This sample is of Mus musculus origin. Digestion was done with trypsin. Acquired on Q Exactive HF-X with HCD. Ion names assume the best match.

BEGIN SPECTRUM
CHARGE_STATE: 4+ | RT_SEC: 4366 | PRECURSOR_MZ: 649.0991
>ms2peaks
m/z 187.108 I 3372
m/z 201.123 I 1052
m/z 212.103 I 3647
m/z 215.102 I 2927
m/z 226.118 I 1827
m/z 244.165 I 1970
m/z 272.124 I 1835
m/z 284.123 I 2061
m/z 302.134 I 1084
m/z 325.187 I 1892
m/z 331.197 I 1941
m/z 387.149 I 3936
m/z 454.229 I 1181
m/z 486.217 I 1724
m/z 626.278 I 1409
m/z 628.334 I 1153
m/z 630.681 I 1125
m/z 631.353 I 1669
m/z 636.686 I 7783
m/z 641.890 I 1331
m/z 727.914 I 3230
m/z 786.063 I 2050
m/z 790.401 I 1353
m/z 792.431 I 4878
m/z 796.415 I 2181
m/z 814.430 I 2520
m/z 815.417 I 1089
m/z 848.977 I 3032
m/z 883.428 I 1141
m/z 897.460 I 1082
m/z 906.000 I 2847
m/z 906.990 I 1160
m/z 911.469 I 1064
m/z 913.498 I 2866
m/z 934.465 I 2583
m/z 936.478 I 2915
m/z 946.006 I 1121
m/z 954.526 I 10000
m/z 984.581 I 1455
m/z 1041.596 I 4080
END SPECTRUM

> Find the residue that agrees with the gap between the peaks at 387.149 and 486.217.
The residue matching the gap of 99.068 is valine (V), residue mass 99.068.

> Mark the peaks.
187.11 = VS internal, 201.12 = SI internal, 212.10 = PN internal, 215.10 = DV internal, 244.17 = y2, 272.12 = b3, 284.12 = DVS-H2O internal, 302.13 = DVS internal, 325.19 = IPN internal, 331.20 = y3, 387.15 = b4, 454.23 = PNIE internal, 486.22 = b5, 626.28 = PNIEGD internal, 636.69 = y18^3+, 641.89 = y12^2+, 727.91 = y14^2+, 792.43 = y15^2+, 848.98 = y16^2+, 906.00 = y17^2+, 946.01 = y18-NH3^2+, 954.53 = y18^2+, 984.58 = y9, 1041.60 = y10

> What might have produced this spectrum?
GDVDVSIPNIEGDLKGPSLDIKSPK, probability 0.99

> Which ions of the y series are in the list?
y2, y3, y9, y10, y12, y14, y15, y16, y17 and y18.

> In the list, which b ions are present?
b3, b4 and b5.

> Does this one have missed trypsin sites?
2, namely after K15 and K22.